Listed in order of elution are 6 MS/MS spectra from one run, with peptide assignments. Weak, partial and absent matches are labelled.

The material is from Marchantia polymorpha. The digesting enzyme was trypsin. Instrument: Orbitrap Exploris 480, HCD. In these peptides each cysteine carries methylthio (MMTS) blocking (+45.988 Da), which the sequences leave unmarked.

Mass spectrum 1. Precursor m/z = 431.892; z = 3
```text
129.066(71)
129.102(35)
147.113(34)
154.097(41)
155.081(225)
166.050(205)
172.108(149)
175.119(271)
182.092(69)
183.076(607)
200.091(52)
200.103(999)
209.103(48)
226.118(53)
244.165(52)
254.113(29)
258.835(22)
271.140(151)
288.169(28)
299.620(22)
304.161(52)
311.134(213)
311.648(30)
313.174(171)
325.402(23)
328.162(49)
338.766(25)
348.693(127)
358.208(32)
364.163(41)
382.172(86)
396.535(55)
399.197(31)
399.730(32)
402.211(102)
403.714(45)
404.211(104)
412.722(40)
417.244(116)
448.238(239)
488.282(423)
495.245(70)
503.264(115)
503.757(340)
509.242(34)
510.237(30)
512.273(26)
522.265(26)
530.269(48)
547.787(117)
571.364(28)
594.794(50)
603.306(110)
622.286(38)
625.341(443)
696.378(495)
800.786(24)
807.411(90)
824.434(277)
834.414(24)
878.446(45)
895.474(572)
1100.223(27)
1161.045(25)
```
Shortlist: {"AQAQAQAHALER": "high, 99%"}
Share of listed intensity explained: 78%
Bond coverage: 10 of 11
Peak assignments: 175.12 = y(1) +R, 304.16 = y(2) +E, 417.24 = y(3) +L, 488.28 = y(4) +A, 625.34 = y(5) +H, 313.17 = y(5)++, 696.38 = y(6) +A, 348.69 = y(6)++, 824.43 = y(7) +Q, 412.72 = y(7)++, 895.47 = y(8) +A, 448.24 = y(8)++, 512.27 = y(9)++ +Q, 547.79 = y(10)++ +A, 200.10 = b(2) +AQ, 271.14 = b(3) +A, 399.20 = b(4) +Q, 807.41 = y(7)-NH3, 403.71 = y(7)-H2O++, 404.21 = y(7)-NH3++, 878.45 = y(8)-NH3, 503.26 = y(9)-H2O++, 503.76 = y(9)-NH3++, 603.31 = y(11)-NH3++, 182.09 = b(2)-H2O, 183.08 = b(2)-NH3, 254.11 = b(3)-NH3, 382.17 = b(4)-NH3, 172.11 = a(2), 209.10 = internal AH, 328.16 = internal QAQ

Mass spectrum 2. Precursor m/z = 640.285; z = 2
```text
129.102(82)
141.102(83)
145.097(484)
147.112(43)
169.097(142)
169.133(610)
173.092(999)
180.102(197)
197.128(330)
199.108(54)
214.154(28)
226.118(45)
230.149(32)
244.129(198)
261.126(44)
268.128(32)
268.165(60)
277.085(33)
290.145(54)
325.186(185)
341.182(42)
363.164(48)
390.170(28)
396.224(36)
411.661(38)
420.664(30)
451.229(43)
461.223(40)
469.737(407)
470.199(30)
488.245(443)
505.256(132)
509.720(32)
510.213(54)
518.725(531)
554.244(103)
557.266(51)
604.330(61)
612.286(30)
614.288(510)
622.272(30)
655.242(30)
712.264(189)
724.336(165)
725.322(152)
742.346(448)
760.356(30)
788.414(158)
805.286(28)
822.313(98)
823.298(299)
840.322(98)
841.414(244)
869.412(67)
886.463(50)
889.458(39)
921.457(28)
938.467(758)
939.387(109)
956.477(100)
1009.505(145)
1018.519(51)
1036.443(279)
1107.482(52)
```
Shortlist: {"TAAPVQGS[+79.9663]PTRD": "high, 99%"}
Share of listed intensity explained: 84%
Bond coverage: 8 of 11
Peak assignments: 290.15 = y(2) +RD, 488.25 = y(4) +PT, 655.24 = y(5) +S[+79.9663], 712.26 = y(6) +G, 840.32 = y(7) +Q, 420.66 = y(7)++, 939.39 = y(8) +V, 470.20 = y(8)++, 1036.44 = y(9) +P, 518.73 = y(9)++, 1107.48 = y(10) +A, 554.24 = y(10)++, 173.09 = b(2) +TA, 244.13 = b(3) +A, 341.18 = b(4) +P, 557.27 = y(5)-H3PO4, 614.29 = y(6)-H3PO4, 742.35 = y(7)-H3PO4, 822.31 = y(7)-H2O, 823.30 = y(7)-NH3, 411.66 = y(7)-H2O++, 841.41 = y(8)-H3PO4, 938.47 = y(9)-H3PO4, 469.74 = y(9)-H3PO4++, 509.72 = y(9)-H2O++, 510.21 = y(9)-NH3++, 1009.51 = y(10)-H3PO4, 505.26 = y(10)-H3PO4++, 226.12 = b(3)-H2O, 145.10 = a(2), 141.10 = internal AP-CO, 169.10 = internal AP, 169.13 = internal PV-CO, 197.13 = internal PV, 199.11 = internal PT, 268.17 = internal APV, 325.19 = internal PVQ, 396.22 = internal APVQ

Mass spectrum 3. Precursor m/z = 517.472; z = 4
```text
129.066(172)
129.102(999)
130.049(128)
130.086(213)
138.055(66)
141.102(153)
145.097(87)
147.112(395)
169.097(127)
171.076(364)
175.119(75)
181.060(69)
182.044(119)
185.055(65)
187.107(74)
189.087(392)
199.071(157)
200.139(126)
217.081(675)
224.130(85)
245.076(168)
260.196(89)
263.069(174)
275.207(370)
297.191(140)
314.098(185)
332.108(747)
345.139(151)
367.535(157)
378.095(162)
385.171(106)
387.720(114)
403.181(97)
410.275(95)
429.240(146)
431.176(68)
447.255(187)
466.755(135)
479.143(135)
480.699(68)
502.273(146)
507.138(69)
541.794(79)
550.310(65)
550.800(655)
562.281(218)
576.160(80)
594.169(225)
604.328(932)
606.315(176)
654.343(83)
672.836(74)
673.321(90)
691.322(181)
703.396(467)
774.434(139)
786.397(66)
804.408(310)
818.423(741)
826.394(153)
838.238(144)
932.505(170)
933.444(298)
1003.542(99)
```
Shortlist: {"TDDM[+15.9949]DEDEPAKLEN[+0.9840]GDKK": "high, 99%"}
Share of listed intensity explained: 66%
Bond coverage: 15 of 17
Peak assignments: 147.11 = y(1) +K, 275.21 = y(2) +K, 447.26 = y(4) +GD, 224.13 = y(4)++, 562.28 = y(5) +N[+0.9840], 691.32 = y(6) +E, 804.41 = y(7) +L, 932.51 = y(8) +K, 466.76 = y(8)++, 1003.54 = y(9) +A, 502.27 = y(9)++, 550.80 = y(10)++ +P, 367.54 = y(10)+++, 672.84 = y(12)++ +DE, 217.08 = b(2) +TD, 332.11 = b(3) +D, 479.14 = b(4) +M[+15.9949], 594.17 = b(5) +D, 838.24 = b(7) +ED, 129.10 = y(1)-H2O, 130.09 = y(1)-NH3, 187.11 = y(3)-NH3++, 429.24 = y(4)-H2O, 786.40 = y(7)-H2O, 541.79 = y(10)-H2O++, 606.32 = y(11)-H2O++, 199.07 = b(2)-H2O, 314.10 = b(3)-H2O, 576.16 = b(5)-H2O, 189.09 = a(2), 141.10 = internal PA-CO, 169.10 = internal PA, 200.14 = internal AK, 245.08 = internal DE, 263.07 = internal DM[+15.9949], 297.19 = internal PAK, 378.10 = internal DDM[+15.9949], 410.28 = internal PAKL, 507.14 = internal DM[+15.9949]DE, 654.34 = internal PAKLEN[+0.9840]

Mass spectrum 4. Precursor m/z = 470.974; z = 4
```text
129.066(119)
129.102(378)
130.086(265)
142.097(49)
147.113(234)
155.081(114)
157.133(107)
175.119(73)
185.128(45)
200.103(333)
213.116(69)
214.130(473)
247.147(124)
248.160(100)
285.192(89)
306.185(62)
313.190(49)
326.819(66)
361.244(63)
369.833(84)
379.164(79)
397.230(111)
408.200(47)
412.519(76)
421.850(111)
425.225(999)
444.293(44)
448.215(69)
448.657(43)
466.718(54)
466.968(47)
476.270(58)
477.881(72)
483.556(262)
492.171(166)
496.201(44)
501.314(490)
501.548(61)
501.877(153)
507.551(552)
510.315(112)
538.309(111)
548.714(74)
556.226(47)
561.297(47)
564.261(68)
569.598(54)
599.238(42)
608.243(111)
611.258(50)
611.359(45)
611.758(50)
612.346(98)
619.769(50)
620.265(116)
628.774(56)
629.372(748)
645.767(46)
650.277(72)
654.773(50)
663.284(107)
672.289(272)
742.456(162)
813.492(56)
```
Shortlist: {"RGPNISQQSEQAADLTK, carrying a calcium ion in place of two protons (+37.947 Da) at an undetermined site": "fairly high, 90%"}
Peak assignments: 147.11 = y(1) +K, 248.16 = y(2) +T, 361.24 = y(3) +L, 476.27 = y(4) +D, 628.77 = y(11)++, 672.29 = y(12)++ +S, 214.13 = b(2) +RG, 425.23 = b(4) +PN, 213.12 = b(4)++, 538.31 = b(5) +I, 129.10 = y(1)-H2O, 130.09 = y(1)-NH3, 619.77 = y(11)-H2O++, 620.27 = y(11)-NH3++, 663.28 = y(12)-H2O++, 408.20 = b(4)-NH3, 397.23 = a(4), 510.32 = a(5), 466.72 = prec-NH3++++, 466.97 = prec-NH3++++ M+1

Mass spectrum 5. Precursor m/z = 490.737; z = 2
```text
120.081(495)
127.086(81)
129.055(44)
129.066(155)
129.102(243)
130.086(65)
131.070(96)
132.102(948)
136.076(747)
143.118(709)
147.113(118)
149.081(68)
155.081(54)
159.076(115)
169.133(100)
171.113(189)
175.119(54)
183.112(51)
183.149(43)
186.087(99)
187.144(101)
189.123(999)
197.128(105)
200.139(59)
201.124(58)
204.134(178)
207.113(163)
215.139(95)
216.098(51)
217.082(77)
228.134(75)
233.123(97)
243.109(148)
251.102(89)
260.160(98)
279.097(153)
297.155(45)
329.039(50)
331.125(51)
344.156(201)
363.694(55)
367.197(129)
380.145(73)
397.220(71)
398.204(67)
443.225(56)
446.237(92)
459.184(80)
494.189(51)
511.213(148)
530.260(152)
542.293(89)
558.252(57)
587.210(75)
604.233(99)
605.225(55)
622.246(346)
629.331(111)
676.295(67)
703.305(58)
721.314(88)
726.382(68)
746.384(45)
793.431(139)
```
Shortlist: {"YDTGGQVAGL": "high, 99%"}
Share of listed intensity explained: 47%
Bond coverage: 7 of 9
Peak assignments: 132.10 = y(1) +L, 189.12 = y(2) +G, 260.16 = y(3) +A, 279.10 = b(2) +YD, 380.15 = b(3) +T, 494.19 = b(5) +GG, 622.25 = b(6) +Q, 721.31 = b(7) +V, 171.11 = y(2)-H2O, 604.23 = b(6)-H2O, 605.23 = b(6)-NH3, 703.31 = b(7)-H2O, 251.10 = a(2), 216.10 = internal TGG, 228.13 = internal VAG, 243.11 = internal GGQ, 331.13 = internal DTGG, 344.16 = internal TGGQ, 136.08 = imm(Y)

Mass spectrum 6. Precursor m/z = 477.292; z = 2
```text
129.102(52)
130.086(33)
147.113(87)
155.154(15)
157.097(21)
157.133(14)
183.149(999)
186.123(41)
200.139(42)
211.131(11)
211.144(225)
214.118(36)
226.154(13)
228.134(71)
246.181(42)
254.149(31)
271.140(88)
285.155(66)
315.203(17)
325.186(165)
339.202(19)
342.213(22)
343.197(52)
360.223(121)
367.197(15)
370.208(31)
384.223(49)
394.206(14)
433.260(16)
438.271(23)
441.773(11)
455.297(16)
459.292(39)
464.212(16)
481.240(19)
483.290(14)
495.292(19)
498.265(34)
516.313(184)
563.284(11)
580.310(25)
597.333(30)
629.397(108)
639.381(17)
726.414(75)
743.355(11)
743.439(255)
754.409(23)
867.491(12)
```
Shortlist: {"[+26.0157]-ALNLGVNVK": "medium, 80%"}
Peak assignments: 147.11 = y(1) +K, 246.18 = y(2) +V, 360.22 = y(3) +N, 459.29 = y(4) +V, 516.31 = y(5) +G, 629.40 = y(6) +L, 315.20 = y(6)++, 743.44 = y(7) +N, 211.14 = b(2) +[+26.0157]-AL, 325.19 = b(3) +N, 438.27 = b(4) +L, 495.29 = b(5) +G, 129.10 = y(1)-H2O, 130.09 = y(1)-NH3, 342.21 = y(3)-H2O, 343.20 = y(3)-NH3, 726.41 = y(7)-NH3, 183.15 = a(2), 157.10 = internal GV, 186.12 = internal VN-CO, 200.14 = internal LN-CO, 214.12 = internal VN, 228.13 = internal LN, 271.14 = internal GVN, 285.16 = internal NLG, 370.21 = internal GVNV, 384.22 = internal NLGV